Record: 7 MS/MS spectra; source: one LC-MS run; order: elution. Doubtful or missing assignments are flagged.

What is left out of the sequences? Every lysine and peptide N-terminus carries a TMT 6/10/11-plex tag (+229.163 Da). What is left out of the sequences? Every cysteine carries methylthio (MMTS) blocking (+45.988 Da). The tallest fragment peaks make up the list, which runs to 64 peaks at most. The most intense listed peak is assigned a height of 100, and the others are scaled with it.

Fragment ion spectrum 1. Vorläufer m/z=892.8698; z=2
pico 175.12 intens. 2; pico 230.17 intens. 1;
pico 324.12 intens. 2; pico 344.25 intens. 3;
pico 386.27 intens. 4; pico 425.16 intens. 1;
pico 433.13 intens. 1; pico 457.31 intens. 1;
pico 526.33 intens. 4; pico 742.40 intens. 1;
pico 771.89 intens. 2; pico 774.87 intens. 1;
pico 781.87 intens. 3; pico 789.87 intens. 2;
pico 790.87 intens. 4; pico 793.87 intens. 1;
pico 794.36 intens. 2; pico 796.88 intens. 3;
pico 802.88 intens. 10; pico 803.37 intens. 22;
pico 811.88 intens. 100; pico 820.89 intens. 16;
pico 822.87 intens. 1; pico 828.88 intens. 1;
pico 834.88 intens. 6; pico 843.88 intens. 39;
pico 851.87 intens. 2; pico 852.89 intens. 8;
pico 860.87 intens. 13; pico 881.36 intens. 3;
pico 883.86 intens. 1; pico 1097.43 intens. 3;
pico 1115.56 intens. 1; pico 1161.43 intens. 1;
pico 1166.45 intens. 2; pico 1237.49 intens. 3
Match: RAS[Phospho]SQ[Deamidated]SSAGAM[Oxidation]TCR
Reliability: moderate, 80%
Observed mass: 1783.725 Da
Fragment annotation: 175.12 = y1, 230.17 = whole tag, 324.12 = y2, 386.27 = b1, 425.16 = y3, 457.31 = b2, 526.33 = b3-H3PO4, 742.40 = b5-H3PO4, 843.88 = p-H3PO4++, 860.87 = p-CH4SO++, 881.36 = y9-CH4SO, 883.86 = p-H2O++, 1097.43 = y11-CH4SO, 1115.56 = b10-H3PO4, 1161.43 = y11

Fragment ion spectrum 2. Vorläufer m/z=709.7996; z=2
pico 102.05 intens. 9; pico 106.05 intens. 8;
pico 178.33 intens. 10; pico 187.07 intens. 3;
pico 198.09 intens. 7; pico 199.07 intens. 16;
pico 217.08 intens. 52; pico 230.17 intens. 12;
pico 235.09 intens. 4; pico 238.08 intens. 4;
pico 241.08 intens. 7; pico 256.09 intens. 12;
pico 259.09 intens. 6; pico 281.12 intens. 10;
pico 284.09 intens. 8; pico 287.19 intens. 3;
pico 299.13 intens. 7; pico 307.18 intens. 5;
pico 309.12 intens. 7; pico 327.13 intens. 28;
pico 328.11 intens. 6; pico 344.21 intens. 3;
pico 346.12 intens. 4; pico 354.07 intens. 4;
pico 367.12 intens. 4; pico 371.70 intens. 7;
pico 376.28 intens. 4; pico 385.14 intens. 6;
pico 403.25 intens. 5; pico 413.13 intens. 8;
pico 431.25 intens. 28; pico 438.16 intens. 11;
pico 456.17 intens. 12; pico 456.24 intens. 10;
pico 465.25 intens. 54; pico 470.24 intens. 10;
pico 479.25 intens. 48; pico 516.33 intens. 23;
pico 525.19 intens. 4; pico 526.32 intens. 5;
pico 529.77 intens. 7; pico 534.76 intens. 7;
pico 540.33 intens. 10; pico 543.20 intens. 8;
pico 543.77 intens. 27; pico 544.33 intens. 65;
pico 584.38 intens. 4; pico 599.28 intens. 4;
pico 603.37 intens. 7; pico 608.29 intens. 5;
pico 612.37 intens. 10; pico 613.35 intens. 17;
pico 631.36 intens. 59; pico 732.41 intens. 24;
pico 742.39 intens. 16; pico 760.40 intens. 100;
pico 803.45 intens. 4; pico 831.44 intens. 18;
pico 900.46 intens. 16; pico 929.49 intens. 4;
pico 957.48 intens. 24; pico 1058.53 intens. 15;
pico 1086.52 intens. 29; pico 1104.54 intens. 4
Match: GGSISEAS[Phospho]GEES
Reliability: very high, 99%
Calculated monoisotopic mass: 1417.5813 Da; Source protein: Junctional sarcoplasmic reticulum protein 1 (Jsrp1, Q3MI48); Protein's organism: Mus musculus; Observed mass: 1417.585 Da; Order not fixed by the main ion series: S8-E10
Fragment annotation: 102.05 = Imm-E, 106.05 = y1, 187.07 = internal GE, 217.08 = y2-H2O, 230.17 = whole tag, 235.09 = y2, 241.08 = internal EE-H2O, 259.09 = internal EE, 287.19 = b1, 344.21 = b2, 346.12 = y3-H2O, 354.07 = internal S[Phospho]GE, 403.25 = a3, 431.25 = b3, 516.33 = a4, 526.32 = b4-H2O, 544.33 = b4, 603.37 = a5, 613.35 = b5-H2O, 631.36 = b5, 732.41 = a6, 742.39 = b6-H2O, 760.40 = b6, 803.45 = a7, 831.44 = b7, 900.46 = b8-H3PO4, 957.48 = b9-H3PO4, 1086.52 = b10-H3PO4

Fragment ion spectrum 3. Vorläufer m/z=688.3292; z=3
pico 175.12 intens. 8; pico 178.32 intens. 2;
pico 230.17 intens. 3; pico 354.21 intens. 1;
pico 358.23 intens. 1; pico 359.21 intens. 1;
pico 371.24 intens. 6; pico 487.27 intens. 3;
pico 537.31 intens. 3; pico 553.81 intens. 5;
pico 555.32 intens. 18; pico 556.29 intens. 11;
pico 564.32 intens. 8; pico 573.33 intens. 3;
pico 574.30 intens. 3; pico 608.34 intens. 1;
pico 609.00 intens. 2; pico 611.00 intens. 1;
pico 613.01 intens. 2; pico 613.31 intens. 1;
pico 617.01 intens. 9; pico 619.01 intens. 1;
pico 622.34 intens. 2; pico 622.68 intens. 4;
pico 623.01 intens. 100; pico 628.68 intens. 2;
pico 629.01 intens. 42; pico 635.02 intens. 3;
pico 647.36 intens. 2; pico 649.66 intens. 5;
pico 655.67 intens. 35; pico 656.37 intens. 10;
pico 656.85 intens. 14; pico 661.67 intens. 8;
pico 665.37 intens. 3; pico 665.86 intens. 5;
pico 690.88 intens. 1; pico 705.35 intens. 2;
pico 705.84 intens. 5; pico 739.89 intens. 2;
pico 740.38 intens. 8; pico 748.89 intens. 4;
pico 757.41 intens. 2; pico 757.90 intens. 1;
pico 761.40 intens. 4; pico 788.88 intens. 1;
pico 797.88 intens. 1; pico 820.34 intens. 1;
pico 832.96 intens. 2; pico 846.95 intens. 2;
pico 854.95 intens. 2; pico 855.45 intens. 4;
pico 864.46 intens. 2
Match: QQ[Deamidated]S[Phospho]PSPIRHS[Phospho]PSPVR
Reliability: low, 45%
Close rivals: Q[Deamidated]QS[Phospho]PSPIRHS[Phospho]PSPVR (low, 40%)
Source protein: Titin (Ttn, A2ASS6); Protein's organism: Mus musculus; Observed mass: 2061.966 Da
Fragment annotation (best match): 175.12 = y1, 230.17 = whole tag, 354.21 = y3-NH3, 358.23 = b1, 371.24 = y3, 487.27 = b2, 537.31 = y5-H2O, 553.81 = b8-H3PO4++, 555.32 = y5, 556.29 = b3-H3PO4, 564.32 = y10-H3PO4++, 613.31 = y10++, 622.34 = b9-H3PO4++, 655.67 = p-H3PO4+++, 656.37 = y12-H3PO4++, 705.35 = y12++, 705.84 = b10-H3PO4++, 740.38 = b5-H3PO4, 761.40 = y7-H3PO4, 797.88 = b12-H3PO4++, 820.34 = b5-H2O

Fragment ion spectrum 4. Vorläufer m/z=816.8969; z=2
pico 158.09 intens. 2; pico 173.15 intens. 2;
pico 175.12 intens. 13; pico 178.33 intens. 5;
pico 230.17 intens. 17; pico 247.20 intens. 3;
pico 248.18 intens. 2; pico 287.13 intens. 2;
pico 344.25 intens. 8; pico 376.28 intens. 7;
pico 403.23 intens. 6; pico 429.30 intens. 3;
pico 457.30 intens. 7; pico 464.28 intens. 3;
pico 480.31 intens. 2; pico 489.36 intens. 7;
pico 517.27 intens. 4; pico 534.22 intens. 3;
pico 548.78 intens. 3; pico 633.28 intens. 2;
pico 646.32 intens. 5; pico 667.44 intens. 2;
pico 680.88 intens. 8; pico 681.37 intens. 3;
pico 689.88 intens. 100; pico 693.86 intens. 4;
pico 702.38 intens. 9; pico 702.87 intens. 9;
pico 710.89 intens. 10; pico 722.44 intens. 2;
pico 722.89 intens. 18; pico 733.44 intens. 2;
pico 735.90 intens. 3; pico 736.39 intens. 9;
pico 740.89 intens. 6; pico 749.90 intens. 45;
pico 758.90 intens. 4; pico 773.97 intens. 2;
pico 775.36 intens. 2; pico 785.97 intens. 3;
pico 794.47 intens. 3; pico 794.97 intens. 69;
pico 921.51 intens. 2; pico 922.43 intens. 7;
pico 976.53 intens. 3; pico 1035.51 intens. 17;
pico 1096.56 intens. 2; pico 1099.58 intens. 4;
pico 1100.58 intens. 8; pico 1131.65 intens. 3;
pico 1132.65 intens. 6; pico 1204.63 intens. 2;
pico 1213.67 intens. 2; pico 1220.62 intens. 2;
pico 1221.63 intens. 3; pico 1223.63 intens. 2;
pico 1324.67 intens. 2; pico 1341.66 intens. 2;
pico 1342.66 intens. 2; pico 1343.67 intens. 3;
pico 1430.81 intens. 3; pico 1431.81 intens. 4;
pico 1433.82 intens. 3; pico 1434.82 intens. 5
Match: IHLECQVDEDR as its M+1 isotope
Reliability: low, 55%
Observed mass: 1631.779 Da (M+1 peak)
Fragment annotation: 158.09 = y1-NH3, 175.12 = y1, 230.17 = whole tag, 480.31 = b2, 534.22 = y4, 633.28 = y5, 722.44 = b4

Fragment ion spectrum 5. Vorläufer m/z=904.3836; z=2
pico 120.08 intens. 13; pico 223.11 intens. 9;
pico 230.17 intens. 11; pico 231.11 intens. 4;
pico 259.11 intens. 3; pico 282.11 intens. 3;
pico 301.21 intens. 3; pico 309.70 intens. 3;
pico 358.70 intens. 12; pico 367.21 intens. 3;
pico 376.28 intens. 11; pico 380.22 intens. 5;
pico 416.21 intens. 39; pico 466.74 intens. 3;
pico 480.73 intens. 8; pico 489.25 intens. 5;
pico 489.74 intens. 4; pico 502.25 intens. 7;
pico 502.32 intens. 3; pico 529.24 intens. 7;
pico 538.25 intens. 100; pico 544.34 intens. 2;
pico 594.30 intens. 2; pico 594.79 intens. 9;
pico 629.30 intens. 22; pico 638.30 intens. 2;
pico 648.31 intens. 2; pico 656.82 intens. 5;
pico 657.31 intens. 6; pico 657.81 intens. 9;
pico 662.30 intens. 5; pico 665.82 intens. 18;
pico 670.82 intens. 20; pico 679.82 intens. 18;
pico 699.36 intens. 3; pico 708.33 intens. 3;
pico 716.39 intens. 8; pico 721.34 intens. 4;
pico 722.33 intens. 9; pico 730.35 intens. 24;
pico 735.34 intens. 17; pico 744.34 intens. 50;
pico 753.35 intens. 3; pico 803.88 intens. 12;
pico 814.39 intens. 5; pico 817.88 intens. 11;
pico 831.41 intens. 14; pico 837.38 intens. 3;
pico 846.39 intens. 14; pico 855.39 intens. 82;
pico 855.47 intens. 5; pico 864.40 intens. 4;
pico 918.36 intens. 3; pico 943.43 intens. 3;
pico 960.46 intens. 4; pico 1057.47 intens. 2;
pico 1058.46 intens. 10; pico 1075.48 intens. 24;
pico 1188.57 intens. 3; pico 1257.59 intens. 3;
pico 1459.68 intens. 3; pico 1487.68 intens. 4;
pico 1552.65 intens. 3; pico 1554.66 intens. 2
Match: ASRGDDEDIS[Phospho]TEFG
Reliability: low, 55%
Close rivals: ASRGDDEDIST[Phospho]EFG (low, 40%)
Too few site-determining ions to place the modification firmly.
Source protein: Histidine-rich calcium-binding protein (Hrc, Q9WVE4); Protein's organism: Mus musculus; Observed mass: 1806.753 Da
Fragment annotation (best match): 120.08 = Imm-F, 223.11 = y2, 230.17 = whole tag, 301.21 = b1, 480.73 = b7++, 529.24 = b8-H2O++, 538.25 = b8++, 544.34 = b3, 594.79 = b9++, 629.30 = b10-H3PO4++, 679.82 = b11-H3PO4++, 699.36 = b5-NH3, 716.39 = b5, 744.34 = b12-H3PO4++, 814.39 = b6-NH3, 817.88 = b13-H3PO4++, 831.41 = b6, 855.39 = p-H3PO4++, 943.43 = b7-NH3, 960.46 = b7, 1057.47 = b8-H2O, 1058.46 = b8-NH3, 1075.48 = b8, 1188.57 = b9, 1257.59 = b10-H3PO4, 1487.68 = b12-H3PO4

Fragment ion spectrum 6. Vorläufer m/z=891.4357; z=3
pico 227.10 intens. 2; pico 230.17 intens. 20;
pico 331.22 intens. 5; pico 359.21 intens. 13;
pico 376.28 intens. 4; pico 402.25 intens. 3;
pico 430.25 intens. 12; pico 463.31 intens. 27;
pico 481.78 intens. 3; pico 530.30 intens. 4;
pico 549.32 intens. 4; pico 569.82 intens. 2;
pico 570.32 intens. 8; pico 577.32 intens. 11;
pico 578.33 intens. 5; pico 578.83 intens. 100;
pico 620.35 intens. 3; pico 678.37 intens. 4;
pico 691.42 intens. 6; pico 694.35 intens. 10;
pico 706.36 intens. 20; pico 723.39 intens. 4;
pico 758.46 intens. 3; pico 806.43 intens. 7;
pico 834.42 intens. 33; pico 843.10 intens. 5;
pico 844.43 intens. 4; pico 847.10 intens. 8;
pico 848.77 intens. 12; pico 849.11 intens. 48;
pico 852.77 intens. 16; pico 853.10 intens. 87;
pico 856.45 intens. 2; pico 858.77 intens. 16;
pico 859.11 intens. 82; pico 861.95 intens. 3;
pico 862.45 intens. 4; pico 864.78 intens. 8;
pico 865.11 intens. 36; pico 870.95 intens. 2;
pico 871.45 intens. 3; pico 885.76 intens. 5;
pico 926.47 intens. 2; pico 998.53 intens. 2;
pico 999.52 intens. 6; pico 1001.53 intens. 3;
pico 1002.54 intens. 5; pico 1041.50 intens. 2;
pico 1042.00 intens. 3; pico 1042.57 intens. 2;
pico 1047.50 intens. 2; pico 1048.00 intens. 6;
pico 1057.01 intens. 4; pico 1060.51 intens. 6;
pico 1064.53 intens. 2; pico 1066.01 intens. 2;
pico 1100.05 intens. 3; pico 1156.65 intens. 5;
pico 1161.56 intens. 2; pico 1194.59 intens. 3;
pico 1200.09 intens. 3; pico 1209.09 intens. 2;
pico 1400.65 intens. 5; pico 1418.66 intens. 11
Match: EAFEQPQ[Deamidated]T[Phospho]SSTPPRDLDSK
Reliability: low, 45%
Close rivals: EAFEQPQTSST[Phospho]PPRDLDSK as its M+1 isotope (low, 40%)
Observed mass: 2671.285 Da
Fragment annotation (best match): 227.10 = internal PQ[Deamidated], 230.17 = whole tag, 331.22 = a1, 359.21 = b1, 376.28 = y1, 402.25 = a2, 430.25 = b2, 463.31 = y2, 481.78 = y6++, 530.30 = y7++, 549.32 = a3, 569.82 = y8-H2O++, 570.32 = y8-NH3++, 577.32 = b3, 578.33 = y3, 578.83 = y8++, 620.35 = y9-H2O++, 678.37 = a4, 691.42 = y4, 694.35 = internal PPRDLD, 706.36 = b4, 834.42 = b5, 858.77 = p-H3PO4+++, 870.95 = y14-H3PO4++, 871.45 = y14-H3PO4++ isotope, 885.76 = p-NH3+++, 1042.57 = y7-NH3, 1060.51 = b7, 1156.65 = y8, 1418.66 = b11-H3PO4

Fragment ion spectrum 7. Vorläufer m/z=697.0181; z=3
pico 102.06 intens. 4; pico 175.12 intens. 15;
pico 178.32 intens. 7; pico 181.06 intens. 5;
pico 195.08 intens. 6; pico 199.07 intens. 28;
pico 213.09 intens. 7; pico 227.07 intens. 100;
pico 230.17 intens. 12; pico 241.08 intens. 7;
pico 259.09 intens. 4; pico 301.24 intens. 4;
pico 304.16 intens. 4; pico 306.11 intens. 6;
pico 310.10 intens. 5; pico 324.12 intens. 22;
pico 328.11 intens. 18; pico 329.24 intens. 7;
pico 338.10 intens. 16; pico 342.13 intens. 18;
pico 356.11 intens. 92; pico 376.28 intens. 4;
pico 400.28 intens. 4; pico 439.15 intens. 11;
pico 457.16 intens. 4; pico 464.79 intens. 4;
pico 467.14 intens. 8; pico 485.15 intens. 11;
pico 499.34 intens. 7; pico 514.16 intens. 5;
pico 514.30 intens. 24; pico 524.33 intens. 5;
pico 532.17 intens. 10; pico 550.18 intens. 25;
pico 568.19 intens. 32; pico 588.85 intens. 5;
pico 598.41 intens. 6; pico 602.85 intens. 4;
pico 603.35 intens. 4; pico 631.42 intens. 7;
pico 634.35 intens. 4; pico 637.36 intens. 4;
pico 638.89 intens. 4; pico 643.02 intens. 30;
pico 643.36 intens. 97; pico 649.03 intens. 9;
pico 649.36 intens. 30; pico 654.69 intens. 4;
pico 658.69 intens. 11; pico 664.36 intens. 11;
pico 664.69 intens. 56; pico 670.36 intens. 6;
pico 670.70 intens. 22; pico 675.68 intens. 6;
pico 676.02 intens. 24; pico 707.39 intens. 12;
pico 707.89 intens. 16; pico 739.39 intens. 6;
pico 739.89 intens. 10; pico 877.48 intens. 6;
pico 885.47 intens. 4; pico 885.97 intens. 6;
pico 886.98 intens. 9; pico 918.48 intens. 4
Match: VAVVSSRFEGM[Oxidation]S[Phospho]PLQ[Deamidated]R
Reliability: moderate, 70%
Observed mass: 2088.032 Da
Fragment annotation: 102.06 = Imm-E, 175.12 = y1, 230.17 = whole tag, 301.24 = a1, 304.16 = y2, 329.24 = b1, 400.28 = b2, 464.79 = b7++, 499.34 = b3, 514.30 = y4, 598.41 = b4, 602.85 = b9++, 603.35 = b9++ isotope, 664.36 = p-H3PO4+++, 675.68 = p-CH4SO+++, 739.39 = b12-H3PO4++, 739.89 = b12-H3PO4++ isotope

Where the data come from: The sample under study is from Mus musculus. Experimental condition: strain: C57BL/6J; material: quadriceps muscle; extract: TiO2 phosphopeptide enrichment (acetyl-lysine flow-through); sex: male; mixed groups: young, aged, aged + Corylin, pooled reference. Cleavage enzyme: trypsin. Which instrument? Orbitrap Fusion Lumos.